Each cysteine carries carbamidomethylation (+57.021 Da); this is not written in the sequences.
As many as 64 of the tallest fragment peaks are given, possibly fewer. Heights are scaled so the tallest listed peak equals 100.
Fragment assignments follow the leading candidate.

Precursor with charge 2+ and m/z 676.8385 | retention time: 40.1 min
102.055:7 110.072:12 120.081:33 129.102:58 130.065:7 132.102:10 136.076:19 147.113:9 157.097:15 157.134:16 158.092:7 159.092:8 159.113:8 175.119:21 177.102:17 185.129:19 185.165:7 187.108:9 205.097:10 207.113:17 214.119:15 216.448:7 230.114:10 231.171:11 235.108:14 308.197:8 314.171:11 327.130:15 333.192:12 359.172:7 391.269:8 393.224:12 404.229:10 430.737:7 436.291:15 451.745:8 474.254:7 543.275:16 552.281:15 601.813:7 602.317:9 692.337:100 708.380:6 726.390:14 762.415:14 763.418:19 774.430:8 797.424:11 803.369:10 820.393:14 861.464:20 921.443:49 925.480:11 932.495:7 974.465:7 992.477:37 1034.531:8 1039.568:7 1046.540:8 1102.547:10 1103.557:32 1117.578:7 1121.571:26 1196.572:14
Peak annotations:
175.119 y1
393.224 y3
692.337 y6
820.393 y7
921.443 y8
992.477 y9
1196.572 y11
157.097 b2
214.119 b3
158.092 y1-NH3
803.369 y7-NH3
974.465 y9-H2O
129.102 a2
177.102 internal GF-CO
205.097 internal GF
230.114 internal TQ
120.081 imm. F
Candidates, best first:
  GVGFATQPSDAFR (confidence 90%)
PTMs: none
Formula: C60H89N17O19
Calculated mass: 1351.6521 Da
Error: +7.7 ppm
Backbone bonds with an ion: 8 of 12
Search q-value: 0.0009
Taxon: Mycobacterium tuberculosis
Measured neutral mass: 1351.662 Da
Residues the ladder does not order: G1-V2, P8-D10, A11-F12

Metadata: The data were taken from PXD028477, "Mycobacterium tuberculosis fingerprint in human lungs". Organisms in this study: Homo sapiens and Mycobacterium tuberculosis H37Rv. Conditions of this sample: material: exhaled breath condensate; extract: total protein, trypsin digest. The proteins were cleaved with trypsin. Instrument for these spectra: Q Exactive HF-X.